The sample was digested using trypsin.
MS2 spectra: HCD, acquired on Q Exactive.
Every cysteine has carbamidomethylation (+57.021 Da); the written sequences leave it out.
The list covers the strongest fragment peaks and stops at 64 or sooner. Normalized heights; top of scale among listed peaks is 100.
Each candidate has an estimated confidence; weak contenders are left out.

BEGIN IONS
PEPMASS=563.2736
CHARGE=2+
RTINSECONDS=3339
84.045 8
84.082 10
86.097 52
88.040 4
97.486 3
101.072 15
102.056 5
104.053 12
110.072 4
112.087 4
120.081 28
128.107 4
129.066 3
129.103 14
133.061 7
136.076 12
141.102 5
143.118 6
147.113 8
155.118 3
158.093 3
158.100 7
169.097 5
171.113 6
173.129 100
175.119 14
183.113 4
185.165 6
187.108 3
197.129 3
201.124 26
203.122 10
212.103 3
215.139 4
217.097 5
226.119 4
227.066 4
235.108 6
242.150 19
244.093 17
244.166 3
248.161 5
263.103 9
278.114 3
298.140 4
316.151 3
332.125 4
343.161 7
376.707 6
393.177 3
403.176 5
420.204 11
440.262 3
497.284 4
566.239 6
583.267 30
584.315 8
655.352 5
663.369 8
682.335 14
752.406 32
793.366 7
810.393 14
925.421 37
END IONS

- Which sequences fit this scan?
  TVDQVYGGMR (confidence 99%)

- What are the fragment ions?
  {"a2": 173.129, "y8": 925.421, "y5": 583.267, "b2": 201.124, "int DQ": 244.093, "immonium Q": 101.072, "y1": 175.119, "y7": 810.393, "y6": 682.335, "immonium Y": 136.076, "immonium M": 104.053, "y4": 420.204, "immonium Q-NH3": 84.045, "y7-NH3": 793.366, "int VDQ": 343.161, "y5-NH3": 566.239, "y4-NH3": 403.176, "immonium D": 88.040, "b3-H2O": 298.140, "b2-H2O": 183.113, "immonium R-NH3": 112.087, "int YGG": 278.114, "b3": 316.151, "y1-NH3": 158.093}